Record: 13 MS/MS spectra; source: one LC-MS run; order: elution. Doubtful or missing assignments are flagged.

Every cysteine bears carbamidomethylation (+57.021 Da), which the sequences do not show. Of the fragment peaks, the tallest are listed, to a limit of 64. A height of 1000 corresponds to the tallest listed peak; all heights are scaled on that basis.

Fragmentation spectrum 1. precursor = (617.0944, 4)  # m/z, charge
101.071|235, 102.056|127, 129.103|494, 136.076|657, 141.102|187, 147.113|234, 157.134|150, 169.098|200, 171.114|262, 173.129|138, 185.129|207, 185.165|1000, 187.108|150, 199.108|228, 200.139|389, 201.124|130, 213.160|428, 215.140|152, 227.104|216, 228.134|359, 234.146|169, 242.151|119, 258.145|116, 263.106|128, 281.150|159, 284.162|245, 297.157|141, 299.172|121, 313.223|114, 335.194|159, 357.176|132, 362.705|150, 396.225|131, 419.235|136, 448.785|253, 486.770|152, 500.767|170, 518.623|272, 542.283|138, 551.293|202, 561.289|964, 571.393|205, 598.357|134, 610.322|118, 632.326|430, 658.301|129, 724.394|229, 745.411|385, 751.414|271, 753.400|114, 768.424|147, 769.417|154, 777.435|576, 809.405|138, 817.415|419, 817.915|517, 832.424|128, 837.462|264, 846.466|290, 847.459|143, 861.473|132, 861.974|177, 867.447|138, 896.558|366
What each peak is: 147.113 (y1) | 571.393 (y5) | 896.558 (y8) | 448.785 (y8^2+) | 777.435 (y15^2+) | 518.623 (y15^3+) | 861.473 (y17^2+) | 185.129 (b2) | 129.103 (y1-H2O) | 200.139 (y2-H2O) | 201.124 (y2-NH3) | 768.424 (y15-H2O^2+) | 724.394 (b8-H2O) | 157.134 (a2) | 101.071 (Imm-Q) | 102.056 (Imm-E) | 861.974 (y17^2+ iso1)
First choice: LAQGISATPAPTSETAAPEVPKKAK selected as M+2 - probable, 90%
Source protein: Ribosomal protein L19 (AXG93_1062s1260, A0A176W4P0)
Residues the ladder does not order: L1-A2, Q3-T8, P9-A10, P11-A17, P18-V20, P21-A24

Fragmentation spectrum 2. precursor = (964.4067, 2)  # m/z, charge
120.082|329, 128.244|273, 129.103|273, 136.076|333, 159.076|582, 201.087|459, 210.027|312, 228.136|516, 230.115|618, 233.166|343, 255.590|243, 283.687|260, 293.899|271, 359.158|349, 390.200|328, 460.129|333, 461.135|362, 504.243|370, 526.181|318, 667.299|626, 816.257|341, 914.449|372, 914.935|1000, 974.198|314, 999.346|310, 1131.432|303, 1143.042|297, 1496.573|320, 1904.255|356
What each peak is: 390.200 (y3) | 504.243 (y4) | 667.299 (y5) | 159.076 (b2) | 230.115 (b3) | 359.158 (b4) | 129.103 (y1-H2O) | 136.076 (Imm-Y)
First choice: SAAEYCESSYLYNDQK - probable, 90%
Precursor mass error: +2.4 ppm
Residues the ladder does not order: S1-A2, Y5-L11, D14-K16

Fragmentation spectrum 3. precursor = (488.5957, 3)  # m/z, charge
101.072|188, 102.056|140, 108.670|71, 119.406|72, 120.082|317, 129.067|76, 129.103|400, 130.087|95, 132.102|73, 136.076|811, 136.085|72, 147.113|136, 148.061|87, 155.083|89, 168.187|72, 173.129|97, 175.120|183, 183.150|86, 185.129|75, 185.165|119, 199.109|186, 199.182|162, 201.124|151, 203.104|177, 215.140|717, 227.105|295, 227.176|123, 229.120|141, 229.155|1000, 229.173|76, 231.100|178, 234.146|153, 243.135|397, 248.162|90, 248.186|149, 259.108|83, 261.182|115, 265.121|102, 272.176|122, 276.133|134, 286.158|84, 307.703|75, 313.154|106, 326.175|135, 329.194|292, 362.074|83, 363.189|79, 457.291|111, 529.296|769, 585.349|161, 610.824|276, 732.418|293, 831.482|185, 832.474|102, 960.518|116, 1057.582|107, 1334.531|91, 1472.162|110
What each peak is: 175.120 (y1) | 329.194 (y3) | 457.291 (y4) | 585.349 (y5) | 732.418 (y6) | 831.482 (y7) | 960.518 (y8) | 1057.582 (y9) | 529.296 (y9^2+) | 610.824 (y10^2+) | 243.135 (b2) | 215.140 (a2) | 155.083 (int. PG) | 199.109 (int. PE-CO) | 201.124 (int. EV-CO) | 227.105 (int. PE) | 229.120 (int. EV) | 276.133 (int. FQ) | 326.175 (int. PEV) | 101.072 (Imm-Q) | 102.056 (Imm-E) | 120.082 (Imm-F) | 136.076 (Imm-Y)
First choice: IEYPEVFQKPGR selected as M+1 - secure, 99%
Residues the ladder does not order: I1-E2, P10-G11

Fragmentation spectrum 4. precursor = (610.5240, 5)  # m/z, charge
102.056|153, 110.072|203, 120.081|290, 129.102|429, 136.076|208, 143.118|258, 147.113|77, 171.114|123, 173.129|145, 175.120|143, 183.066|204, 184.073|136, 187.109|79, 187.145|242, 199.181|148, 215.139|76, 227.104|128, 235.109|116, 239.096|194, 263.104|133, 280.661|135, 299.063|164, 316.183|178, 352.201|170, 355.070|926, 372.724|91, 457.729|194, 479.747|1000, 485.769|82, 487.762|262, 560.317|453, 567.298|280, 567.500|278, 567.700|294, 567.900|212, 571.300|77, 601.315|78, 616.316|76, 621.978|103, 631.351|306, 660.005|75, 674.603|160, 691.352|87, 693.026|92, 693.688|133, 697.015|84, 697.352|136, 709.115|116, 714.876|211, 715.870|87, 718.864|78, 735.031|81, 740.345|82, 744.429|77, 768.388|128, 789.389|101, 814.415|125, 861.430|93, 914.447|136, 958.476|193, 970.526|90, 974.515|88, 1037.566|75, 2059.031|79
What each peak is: 175.120 (y1) | 560.317 (y5) | 280.661 (y5^2+) | 631.351 (y6) | 316.183 (y6^2+) | 744.429 (y7) | 372.724 (y7^2+) | 970.526 (y9) | 485.769 (y9^2+) | 567.298 (y27^5+) | 215.139 (b2) | 352.201 (b3) | 660.005 (b19^3+) | 693.026 (b20^3+) | 768.388 (b22^3+) | 2059.031 (b20-H2O) | 187.145 (a2) | 102.056 (Imm-E) | 110.072 (Imm-H) | 567.500 (y27^5+ iso1) | 567.700 (y27^5+ iso2) | 567.900 (y27^5+ iso3)
First choice: TLHGLDKPGTSAEAENLKDVPELAGEAKR selected as M+2 - probable, 90%
Residues the ladder does not order: T1-L2, G4-D19, P21-E22, G25-K28

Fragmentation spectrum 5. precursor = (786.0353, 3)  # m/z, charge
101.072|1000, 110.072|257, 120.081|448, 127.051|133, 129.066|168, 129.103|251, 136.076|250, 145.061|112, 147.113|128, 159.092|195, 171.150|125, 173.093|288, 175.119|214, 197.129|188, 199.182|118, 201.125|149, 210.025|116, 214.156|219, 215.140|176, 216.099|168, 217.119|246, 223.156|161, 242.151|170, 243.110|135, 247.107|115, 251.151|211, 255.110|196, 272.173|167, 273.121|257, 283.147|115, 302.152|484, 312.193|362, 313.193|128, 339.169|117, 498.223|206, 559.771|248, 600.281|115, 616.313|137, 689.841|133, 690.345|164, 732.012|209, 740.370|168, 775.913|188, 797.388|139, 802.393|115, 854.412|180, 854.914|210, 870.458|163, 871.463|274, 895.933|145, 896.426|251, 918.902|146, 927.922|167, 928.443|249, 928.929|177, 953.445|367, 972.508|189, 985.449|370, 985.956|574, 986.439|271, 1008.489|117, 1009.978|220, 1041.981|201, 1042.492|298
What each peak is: 175.119 (y1) | 559.771 (y9^2+) | 616.313 (y10^2+) | 689.841 (y11^2+) | 740.370 (y12^2+) | 797.388 (y13^2+) | 854.412 (y14^2+) | 927.922 (y15^2+) | 985.449 (y16^2+) | 1041.981 (y17^2+) | 145.061 (b2) | 273.121 (b3) | 895.933 (y15-CH4SO^2+) | 953.445 (y16-CH4SO^2+) | 127.051 (b2-H2O) | 255.110 (b3-H2O) | 101.072 (Imm-Q) | 120.081 (Imm-F) | 690.345 (y11^2+ iso1) | 854.914 (y14^2+ iso1) | 985.956 (y16^2+ iso1)
First choice: GSQLDM[Oxidation]NNTFLGLDDNRLCR selected as M+1 - secure, 99%
Source protein: Uncharacterized protein (AXG93_3253s1090, A0A176WQE4)
Residues the ladder does not order: G1-S2, G12-C19

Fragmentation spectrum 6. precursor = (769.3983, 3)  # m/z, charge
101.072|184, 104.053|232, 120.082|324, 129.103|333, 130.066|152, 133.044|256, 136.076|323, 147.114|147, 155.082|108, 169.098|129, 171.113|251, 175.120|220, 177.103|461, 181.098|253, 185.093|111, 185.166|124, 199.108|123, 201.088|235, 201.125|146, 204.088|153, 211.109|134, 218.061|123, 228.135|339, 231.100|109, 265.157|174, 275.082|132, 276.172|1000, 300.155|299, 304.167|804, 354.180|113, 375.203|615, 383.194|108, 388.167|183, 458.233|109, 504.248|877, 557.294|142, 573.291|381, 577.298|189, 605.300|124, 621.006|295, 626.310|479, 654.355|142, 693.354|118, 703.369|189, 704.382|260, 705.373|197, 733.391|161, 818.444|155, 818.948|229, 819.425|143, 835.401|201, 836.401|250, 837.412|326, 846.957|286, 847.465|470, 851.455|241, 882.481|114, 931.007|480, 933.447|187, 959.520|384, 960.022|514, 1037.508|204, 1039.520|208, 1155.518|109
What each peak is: 175.120 (y1) | 626.310 (y5) | 851.455 (y7) | 733.391 (y13^2+) | 818.444 (y15^2+) | 846.957 (y16^2+) | 882.481 (y17^2+) | 931.007 (y18^2+) | 959.520 (y19^2+) | 1039.520 (y20^2+) | 693.354 (y20^3+) | 228.135 (b2) | 388.167 (b3) | 211.109 (b2-NH3) | 300.155 (int. LGE) | 133.044 (Imm-C(cam)) | 818.948 (y15^2+ iso1) | 847.465 (y16^2+ iso1) | 960.022 (y19^2+ iso1)
First choice: LNCGPAGGLTTLLGEPKPPPCR selected as M+1 - secure, 99%
Residues the ladder does not order: L1-N2, G8-L9, T10-E15, P16-K17, P18-C21

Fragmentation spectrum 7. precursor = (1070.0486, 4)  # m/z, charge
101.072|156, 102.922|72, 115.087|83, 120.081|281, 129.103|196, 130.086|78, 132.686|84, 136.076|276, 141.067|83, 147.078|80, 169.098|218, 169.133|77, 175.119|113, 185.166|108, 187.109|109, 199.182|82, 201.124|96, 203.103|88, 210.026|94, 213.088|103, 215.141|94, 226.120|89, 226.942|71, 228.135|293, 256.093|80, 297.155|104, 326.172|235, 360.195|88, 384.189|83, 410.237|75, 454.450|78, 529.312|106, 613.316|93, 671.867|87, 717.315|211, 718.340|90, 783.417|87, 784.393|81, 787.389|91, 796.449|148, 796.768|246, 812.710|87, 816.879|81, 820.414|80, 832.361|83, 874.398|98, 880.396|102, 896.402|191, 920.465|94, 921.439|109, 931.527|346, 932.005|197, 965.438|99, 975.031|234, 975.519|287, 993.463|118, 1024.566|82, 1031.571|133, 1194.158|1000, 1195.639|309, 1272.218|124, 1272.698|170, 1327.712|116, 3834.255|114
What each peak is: 175.119 (y1) | 529.312 (y5) | 931.527 (y17^2+) | 975.031 (y18^2+) | 1031.571 (y19^2+) | 1194.158 (y22^2+) | 796.449 (y22^3+) | 1272.218 (y24^2+) | 228.135 (b2) | 1327.712 (y25-NH3^2+) | 326.172 (int. PDL) | 101.072 (Imm-Q) | 120.081 (Imm-F)
First choice: LNVQSNDNNTQTFEQGVPDLISPPVRPPGFEKLDASPVR selected as M+1 - uncertain, 45%

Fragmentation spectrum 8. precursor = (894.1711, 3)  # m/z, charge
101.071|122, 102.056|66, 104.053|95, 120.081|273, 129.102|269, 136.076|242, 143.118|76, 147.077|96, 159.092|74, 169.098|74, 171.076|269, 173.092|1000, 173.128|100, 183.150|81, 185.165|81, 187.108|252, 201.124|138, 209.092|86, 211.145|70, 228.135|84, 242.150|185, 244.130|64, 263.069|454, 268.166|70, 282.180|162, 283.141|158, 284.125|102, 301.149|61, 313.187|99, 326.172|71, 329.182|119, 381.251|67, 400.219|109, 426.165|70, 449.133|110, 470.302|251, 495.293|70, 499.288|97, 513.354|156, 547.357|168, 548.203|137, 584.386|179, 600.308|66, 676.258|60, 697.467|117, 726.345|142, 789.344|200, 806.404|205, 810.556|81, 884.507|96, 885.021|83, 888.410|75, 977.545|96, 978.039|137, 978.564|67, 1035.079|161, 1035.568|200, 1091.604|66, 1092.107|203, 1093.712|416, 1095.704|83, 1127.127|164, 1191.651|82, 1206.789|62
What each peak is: 513.354 (y4) | 584.386 (y5) | 697.467 (y6) | 810.556 (y7) | 1093.712 (y10) | 547.357 (y10^2+) | 1206.789 (y11) | 884.507 (y18^2+) | 977.545 (y20^2+) | 1035.079 (y21^2+) | 1091.604 (y22^2+) | 1127.127 (y23^2+) | 187.108 (b2) | 499.288 (b5) | 129.102 (y1-H2O) | 169.098 (b2-H2O) | 282.180 (b3-H2O) | 313.187 (int. IQA) | 329.182 (int. SIQ) | 400.219 (int. SIQA) | 101.071 (Imm-Q) | 102.056 (Imm-E) | 978.039 (y20^2+ iso1)
First choice: VSIQALDGESGGASTTLPSVLLAPIRK - probable, 90%
Precursor mass error: +4.0 ppm
Source protein: Large ribosomal subunit protein uL4 C-terminal domain-containing protein (AXG93_2779s1090, A0A176W4M1)
Residues the ladder does not order: V1-S2, I3-Q4, G8-E9, S10-T16, P18-V20, P24-K27

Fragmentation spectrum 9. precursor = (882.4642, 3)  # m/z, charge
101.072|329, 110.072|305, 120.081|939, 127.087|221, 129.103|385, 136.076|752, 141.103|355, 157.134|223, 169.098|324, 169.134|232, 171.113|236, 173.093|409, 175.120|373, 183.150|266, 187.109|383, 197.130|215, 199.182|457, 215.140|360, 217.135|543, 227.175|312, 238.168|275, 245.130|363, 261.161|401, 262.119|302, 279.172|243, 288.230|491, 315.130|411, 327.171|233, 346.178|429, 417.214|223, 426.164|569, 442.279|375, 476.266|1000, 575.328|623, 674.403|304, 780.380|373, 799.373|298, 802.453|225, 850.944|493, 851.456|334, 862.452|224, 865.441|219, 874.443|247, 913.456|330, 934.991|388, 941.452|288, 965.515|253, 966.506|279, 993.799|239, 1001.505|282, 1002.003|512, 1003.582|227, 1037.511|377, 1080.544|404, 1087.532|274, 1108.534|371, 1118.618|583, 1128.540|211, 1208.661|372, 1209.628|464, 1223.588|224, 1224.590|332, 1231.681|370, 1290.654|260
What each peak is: 175.120 (y1) | 476.266 (y4) | 575.328 (y5) | 674.403 (y6) | 802.453 (y7) | 965.515 (y8) | 1080.544 (y9) | 1001.505 (y18^2+) | 1087.532 (y20^2+) | 1209.628 (y22^2+) | 227.175 (b2) | 913.456 (b17-NH3^2+) | 199.182 (a2) | 315.130 (int. EAN) | 346.178 (int. PFT) | 417.214 (int. PFTA) | 101.072 (Imm-Q) | 120.081 (Imm-F) | 136.076 (Imm-Y) | 1002.003 (y18^2+ iso1)
First choice: LLPFTAPDGKEANPLDYQVVPGFR selected as M+1 - probable, 85%; LLPFTAPDGKEAN[Deamidated]PLDYQVVPGFR - outside chance, 5%
Either deamidation, or the instrument picked a heavier isotope.
Source protein: THIF-type NAD/FAD binding fold domain-containing protein (AXG93_2891s1350, A0A176WLS2)
Residues the ladder does not order: P3-F4, T5-A6, P7-L15, P21-F23

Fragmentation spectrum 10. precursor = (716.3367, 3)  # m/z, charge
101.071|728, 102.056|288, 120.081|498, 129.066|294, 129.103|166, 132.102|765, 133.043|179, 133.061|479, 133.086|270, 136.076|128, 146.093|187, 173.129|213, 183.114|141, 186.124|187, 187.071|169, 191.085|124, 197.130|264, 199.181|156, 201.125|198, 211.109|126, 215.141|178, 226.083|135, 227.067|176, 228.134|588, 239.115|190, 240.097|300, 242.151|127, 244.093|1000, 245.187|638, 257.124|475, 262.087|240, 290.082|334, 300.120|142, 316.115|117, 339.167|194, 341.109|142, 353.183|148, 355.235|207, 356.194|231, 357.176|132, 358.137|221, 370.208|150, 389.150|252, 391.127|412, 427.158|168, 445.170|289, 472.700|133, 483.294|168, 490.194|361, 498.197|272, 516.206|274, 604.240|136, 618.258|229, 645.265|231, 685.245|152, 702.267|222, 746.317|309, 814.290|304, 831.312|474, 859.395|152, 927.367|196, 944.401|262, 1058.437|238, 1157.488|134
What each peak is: 132.102 (y1) | 245.187 (y2) | 244.093 (b2) | 358.137 (b3) | 445.170 (b4) | 516.206 (b5) | 702.267 (b7) | 831.312 (b8) | 944.401 (b9) | 1058.437 (b10) | 355.235 (y3-H2O) | 483.294 (y4-H2O) | 226.083 (b2-H2O) | 227.067 (b2-NH3) | 341.109 (b3-NH3) | 427.158 (b4-H2O) | 498.197 (b5-H2O) | 685.245 (b7-NH3) | 814.290 (b8-NH3) | 927.367 (b9-NH3) | 316.115 (int. GEE) | 339.167 (int. EIN-H2O) | 356.194 (int. VQQ) | 357.176 (int. EIN) | 370.208 (int. QQL) | 389.150 (int. CEV) | 391.127 (int. TCE) | 490.194 (int. VTCE) | 101.071 (Imm-Q) | 102.056 (Imm-E) | 133.043 (Imm-C(cam))
First choice: DQNSAGEEINVTCEVQQLL - secure, 99%
Precursor mass error: +1.6 ppm
Source protein: ATP synthase subunit beta, chloroplastic (atpB, P06284)
Residues the ladder does not order: D1-Q2, G6-E7, V11-Q17

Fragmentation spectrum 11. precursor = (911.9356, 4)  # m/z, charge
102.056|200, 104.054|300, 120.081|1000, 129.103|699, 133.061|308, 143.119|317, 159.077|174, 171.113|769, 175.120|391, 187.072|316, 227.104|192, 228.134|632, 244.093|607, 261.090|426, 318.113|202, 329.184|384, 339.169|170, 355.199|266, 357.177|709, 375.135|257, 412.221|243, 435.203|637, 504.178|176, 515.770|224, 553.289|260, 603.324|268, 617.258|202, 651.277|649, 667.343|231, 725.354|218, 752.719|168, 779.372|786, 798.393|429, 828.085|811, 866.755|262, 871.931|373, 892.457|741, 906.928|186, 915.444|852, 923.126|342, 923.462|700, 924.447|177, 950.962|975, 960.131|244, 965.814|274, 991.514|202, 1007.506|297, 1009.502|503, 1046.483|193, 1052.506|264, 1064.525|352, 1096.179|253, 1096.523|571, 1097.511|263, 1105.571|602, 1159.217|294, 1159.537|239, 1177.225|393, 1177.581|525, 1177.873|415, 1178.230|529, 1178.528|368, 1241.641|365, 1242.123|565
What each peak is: 175.120 (y1) | 435.203 (y3) | 651.277 (y5) | 779.372 (y6) | 892.457 (y7) | 991.514 (y8) | 1105.571 (y9) | 553.289 (y9^2+) | 667.343 (y11^2+) | 798.393 (y13^2+) | 871.931 (y14^2+) | 915.444 (y15^2+) | 950.962 (y16^2+) | 1007.506 (y17^2+) | 1064.525 (y18^2+) | 752.719 (y19^3+) | 828.085 (y21^3+) | 923.126 (y24^3+) | 965.814 (y25^3+) | 1009.502 (y26^3+) | 1052.506 (y27^3+) | 1096.179 (y28^3+) | 1177.225 (y31^3+) | 171.113 (b2) | 228.134 (b3) | 357.177 (b4) | 617.258 (b6) | 339.169 (b4-H2O) | 143.119 (a2) | 329.184 (a4) | 906.928 (precursor-H2O^4+) | 159.077 (int. AS) | 187.072 (int. GE) | 227.104 (int. PE) | 244.093 (int. GGE) | 261.090 (int. EM) | 318.113 (int. GEM) | 355.199 (int. PEK) | 375.135 (int. GGEM) | 102.056 (Imm-E) | 104.054 (Imm-M) | 120.081 (Imm-F) | 923.462 (y24^3+ iso1)
First choice: LGGEMEMQGIDPEKNLASFFDEVNVIKTDMER selected as M+2 - secure, 98%
Residues the ladder does not order: G9-D11, P12-E13, F20-D21, E22-V23, T28-D29, M30-E31

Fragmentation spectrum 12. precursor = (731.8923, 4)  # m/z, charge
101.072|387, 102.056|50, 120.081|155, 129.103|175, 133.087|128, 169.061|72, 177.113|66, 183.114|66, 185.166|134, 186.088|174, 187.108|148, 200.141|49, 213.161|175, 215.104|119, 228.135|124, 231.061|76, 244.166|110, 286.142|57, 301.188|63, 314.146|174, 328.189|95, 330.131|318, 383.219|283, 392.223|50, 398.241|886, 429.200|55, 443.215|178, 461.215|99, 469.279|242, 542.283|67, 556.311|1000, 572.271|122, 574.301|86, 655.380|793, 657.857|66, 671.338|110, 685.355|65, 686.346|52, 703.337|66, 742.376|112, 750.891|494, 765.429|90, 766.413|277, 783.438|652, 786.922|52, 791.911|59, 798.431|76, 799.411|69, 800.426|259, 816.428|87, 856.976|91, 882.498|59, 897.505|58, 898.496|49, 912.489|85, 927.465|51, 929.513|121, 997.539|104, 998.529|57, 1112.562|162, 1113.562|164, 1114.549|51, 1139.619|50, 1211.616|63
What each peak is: 244.166 (y2) | 301.188 (y3) | 398.241 (y4) | 469.279 (y5) | 556.311 (y6) | 655.380 (y7) | 328.189 (y7^2+) | 783.438 (y8) | 392.223 (y8^2+) | 997.539 (y10) | 1112.562 (y11) | 186.088 (b2) | 314.146 (b3) | 461.215 (b4) | 574.301 (b5) | 703.337 (b6) | 816.428 (b7) | 929.513 (b8) | 657.857 (b11^2+) | 750.891 (b13^2+) | 800.426 (b14^2+) | 129.103 (y1-H2O) | 765.429 (y8-H2O) | 766.413 (y8-NH3) | 383.219 (y8-H2O^2+) | 169.061 (b2-NH3) | 912.489 (b8-NH3) | 742.376 (b13-NH3^2+) | 791.911 (b14-NH3^2+) | 897.505 (b16-H2O^2+) | 185.166 (int. VI-CO) | 187.108 (int. VS) | 200.141 (int. VQ-CO) | 213.161 (int. VI) | 215.104 (int. VD) | 228.135 (int. VQ) | 231.061 (int. DD) | 286.142 (int. GEV) | 330.131 (int. VDD) | 429.200 (int. VDDV) | 443.215 (int. IVDD) | 101.072 (Imm-Q) | 102.056 (Imm-E) | 120.081 (Imm-F) | 1113.562 (y11 iso1)
First choice: ANQFLELLKQEGEVIVDDVQVSAPGPK selected as M+1 - secure, 99%
Residues the ladder does not order: A1-N2, K9-E11, G12-E13, I15-V16, D18-V19, P26-K27

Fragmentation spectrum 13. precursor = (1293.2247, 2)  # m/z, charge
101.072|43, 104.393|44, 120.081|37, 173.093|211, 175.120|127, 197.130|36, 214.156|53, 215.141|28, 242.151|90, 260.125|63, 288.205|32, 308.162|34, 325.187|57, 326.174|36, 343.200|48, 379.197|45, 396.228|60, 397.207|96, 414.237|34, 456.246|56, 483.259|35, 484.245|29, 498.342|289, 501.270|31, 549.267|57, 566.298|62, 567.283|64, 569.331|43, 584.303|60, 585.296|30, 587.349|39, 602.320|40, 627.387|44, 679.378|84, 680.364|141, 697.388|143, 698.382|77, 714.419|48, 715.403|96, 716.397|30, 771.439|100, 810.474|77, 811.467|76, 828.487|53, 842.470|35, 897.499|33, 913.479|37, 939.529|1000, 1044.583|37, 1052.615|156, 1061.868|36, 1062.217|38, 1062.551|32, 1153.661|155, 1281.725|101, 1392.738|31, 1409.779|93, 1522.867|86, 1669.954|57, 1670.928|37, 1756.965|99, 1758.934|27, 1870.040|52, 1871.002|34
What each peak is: 175.120 (y1) | 288.205 (y2) | 498.342 (y4) | 627.387 (y5) | 714.419 (y6) | 771.439 (y7) | 842.470 (y8) | 939.529 (y9) | 1052.615 (y10) | 1153.661 (y11) | 1281.725 (y12) | 1409.779 (y13) | 1522.867 (y14) | 1756.965 (y16) | 1870.040 (y17) | 242.151 (b2) | 343.200 (b3) | 414.237 (b4) | 501.270 (b5) | 602.320 (b6) | 715.403 (b7) | 828.487 (b8) | 325.187 (b3-H2O) | 326.174 (b3-NH3) | 396.228 (b4-H2O) | 397.207 (b4-NH3) | 483.259 (b5-H2O) | 484.245 (b5-NH3) | 584.303 (b6-H2O) | 585.296 (b6-NH3) | 697.388 (b7-H2O) | 698.382 (b7-NH3) | 810.474 (b8-H2O) | 811.467 (b8-NH3) | 897.499 (b9-H2O) | 1044.583 (b10-H2O) | 101.072 (a1) | 214.156 (a2) | 173.093 (int. TA) | 197.130 (int. LT-H2O) | 215.141 (int. LT) | 260.125 (int. TAS) | 120.081 (Imm-F)
First choice: QLTASTLISFLQQTLPAGSEPLLR selected as M+1 - secure, 99%
Source protein: PCI domain-containing protein (AXG93_4170s1120, A0A176VMY3)
Residues the ladder does not order: Q1-L2, S9-F10, P21-L22

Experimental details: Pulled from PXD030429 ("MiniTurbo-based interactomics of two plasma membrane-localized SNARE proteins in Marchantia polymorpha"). Species sampled: Marchantia polymorpha. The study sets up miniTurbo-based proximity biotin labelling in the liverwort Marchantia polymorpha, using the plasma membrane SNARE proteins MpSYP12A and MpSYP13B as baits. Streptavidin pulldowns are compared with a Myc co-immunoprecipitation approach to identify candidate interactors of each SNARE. Proteolytic enzyme: trypsin. The instrument was Q Exactive, and the fragmentation method was HCD.